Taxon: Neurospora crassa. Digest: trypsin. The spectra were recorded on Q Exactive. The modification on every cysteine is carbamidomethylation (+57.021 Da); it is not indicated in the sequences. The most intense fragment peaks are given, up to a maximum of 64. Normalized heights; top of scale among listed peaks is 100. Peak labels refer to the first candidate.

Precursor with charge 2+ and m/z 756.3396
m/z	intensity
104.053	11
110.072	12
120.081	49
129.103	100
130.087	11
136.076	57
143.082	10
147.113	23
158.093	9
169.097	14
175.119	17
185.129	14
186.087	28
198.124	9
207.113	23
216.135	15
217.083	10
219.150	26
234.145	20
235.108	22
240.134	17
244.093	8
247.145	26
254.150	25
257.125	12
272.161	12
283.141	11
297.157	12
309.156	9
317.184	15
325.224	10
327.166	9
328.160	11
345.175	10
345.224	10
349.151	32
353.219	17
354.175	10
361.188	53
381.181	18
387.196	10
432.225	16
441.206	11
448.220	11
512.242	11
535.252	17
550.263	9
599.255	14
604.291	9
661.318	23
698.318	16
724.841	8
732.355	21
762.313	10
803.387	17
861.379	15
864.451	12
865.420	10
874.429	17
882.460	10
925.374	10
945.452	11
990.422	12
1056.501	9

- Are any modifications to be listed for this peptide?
  Yes, as follows: oxidation on M10.

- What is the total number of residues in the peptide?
  12 residues.

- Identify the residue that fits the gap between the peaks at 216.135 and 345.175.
  It works out to 129.040, which fits glutamate (E) (residue mass 129.043).

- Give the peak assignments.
  - M immonium, 104.053
- y1-H2O, 129.103
- y1-NH3, 130.087
- Y immonium, 136.076
- y1, 147.113
- b2-H2O, 198.124
- b2, 216.135
- y2, 234.145
- a3, 317.184
- b3-H2O, 327.166
- b3, 345.175
- y3, 381.181
- b7-H2O++, 448.220
- y5-CH4SO, 535.252
- y5, 599.255
- y6-CH4SO, 698.318
- b6-H2O, 732.355
- y6, 762.313
- y7-CH4SO, 861.379
- y7, 925.374
- y8-CH4SO, 990.422

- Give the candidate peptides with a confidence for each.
  KSELEYYSMM[Oxidation]SK (prob. 85%) or KSELEYYSM[Oxidation]MSK (prob. 10%)
Too few site-determining ions to place the modification firmly.

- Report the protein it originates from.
  Large ribosomal subunit protein eL30 (rpl-30, Q7S7F1), residues 56 to 67.

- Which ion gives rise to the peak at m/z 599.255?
  m/z 599.255, ion y5, the last 5 residues (SMMSK), charge 1+.